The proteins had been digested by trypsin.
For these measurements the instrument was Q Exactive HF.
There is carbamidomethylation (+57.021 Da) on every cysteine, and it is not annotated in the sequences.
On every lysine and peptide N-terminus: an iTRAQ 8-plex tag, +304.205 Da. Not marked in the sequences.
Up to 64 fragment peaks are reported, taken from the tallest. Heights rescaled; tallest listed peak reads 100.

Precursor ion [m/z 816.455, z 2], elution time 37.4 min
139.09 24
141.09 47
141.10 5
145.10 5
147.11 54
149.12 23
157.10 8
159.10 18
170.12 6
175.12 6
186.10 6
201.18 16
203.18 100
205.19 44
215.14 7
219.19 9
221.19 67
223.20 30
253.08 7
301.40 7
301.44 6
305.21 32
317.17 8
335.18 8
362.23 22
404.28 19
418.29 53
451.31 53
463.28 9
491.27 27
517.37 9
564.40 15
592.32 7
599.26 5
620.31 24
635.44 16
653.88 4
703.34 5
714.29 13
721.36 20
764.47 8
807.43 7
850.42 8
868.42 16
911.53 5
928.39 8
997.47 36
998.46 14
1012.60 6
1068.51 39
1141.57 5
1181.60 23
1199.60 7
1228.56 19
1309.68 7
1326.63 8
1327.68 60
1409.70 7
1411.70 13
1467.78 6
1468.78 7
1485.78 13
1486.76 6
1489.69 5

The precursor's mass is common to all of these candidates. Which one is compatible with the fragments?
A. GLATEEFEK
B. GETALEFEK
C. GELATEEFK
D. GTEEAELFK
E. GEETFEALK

Chosen: E (GEETFEALK). The counts of b and y ions that match are 2 for A, 4 for B, 3 for C, 6 for D and 13 for E.

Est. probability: 99%
Identified fragments: y1 = 451.31, y2 = 564.40, y3 = 635.44, y4 = 764.47, y5 = 911.53, y6 = 1012.60, b1 = 362.23, b2 = 491.27, b3 = 620.31, b4 = 721.36, b5 = 868.42, b6 = 997.47, b7 = 1068.51, b8 = 1181.60, b4-H2O = 703.34, b5-H2O = 850.42, a2 = 463.28, a3 = 592.32, p-H2O^2+ = 807.43, tag ion = 305.21